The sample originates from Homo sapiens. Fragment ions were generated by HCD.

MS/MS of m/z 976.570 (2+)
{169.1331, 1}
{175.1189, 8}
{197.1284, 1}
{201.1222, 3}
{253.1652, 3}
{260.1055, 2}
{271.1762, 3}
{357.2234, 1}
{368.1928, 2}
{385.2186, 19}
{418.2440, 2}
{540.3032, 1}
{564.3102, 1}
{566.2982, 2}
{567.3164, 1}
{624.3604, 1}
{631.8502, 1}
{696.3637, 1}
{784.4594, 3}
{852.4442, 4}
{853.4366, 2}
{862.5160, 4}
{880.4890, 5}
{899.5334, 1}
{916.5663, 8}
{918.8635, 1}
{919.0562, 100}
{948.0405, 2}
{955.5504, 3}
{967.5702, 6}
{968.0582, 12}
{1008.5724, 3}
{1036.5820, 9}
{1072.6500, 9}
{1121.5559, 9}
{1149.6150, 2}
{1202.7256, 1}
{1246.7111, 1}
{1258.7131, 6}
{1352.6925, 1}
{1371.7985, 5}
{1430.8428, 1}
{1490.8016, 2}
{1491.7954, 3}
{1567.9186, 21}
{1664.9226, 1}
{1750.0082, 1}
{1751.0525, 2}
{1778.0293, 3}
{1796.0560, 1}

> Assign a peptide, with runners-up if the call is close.
DLRPVLGEGVPILASFLR [high, 99%]

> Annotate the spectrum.
m/z 919.0562: y17++
m/z 1567.9186: y15
m/z 385.2186: b3
m/z 968.0582: p-NH3++
m/z 1036.5820: b10
m/z 1072.6500: y10
m/z 175.1189: y1
m/z 916.5663: y8
m/z 1258.7131: y12
m/z 967.5702: p-H2O++
m/z 880.4890: b8
m/z 1371.7985: y13
m/z 862.5160: y16++
m/z 1778.0293: b17
m/z 271.1762: y2-NH3
m/z 201.1222: a2
m/z 784.4594: y15++
m/z 368.1928: b3-NH3
m/z 418.2440: y3-NH3
m/z 899.5334: y8-NH3
m/z 1246.7111: b12
m/z 197.1284: int. PV
m/z 1430.8428: b14
m/z 357.2234: a3
m/z 567.3164: b11++
m/z 169.1331: int. PV-CO
m/z 1664.9226: b16
m/z 564.3102: b5-NH3

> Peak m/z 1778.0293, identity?
m/z 1778.0293 = b17; the first 17 residues (DLRPVLGEGVPILASFL), charge 1+.

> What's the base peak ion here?
Assignment for m/z 919.0562: y17++, i.e. the last 17 residues (LRPVLGEGVPILASFLR), charge 2+.

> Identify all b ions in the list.
b3, b8, b10, b11, b12, b14, b16 and b17.

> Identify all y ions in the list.
y1, y8, y10, y12, y13, y15, y16 and y17.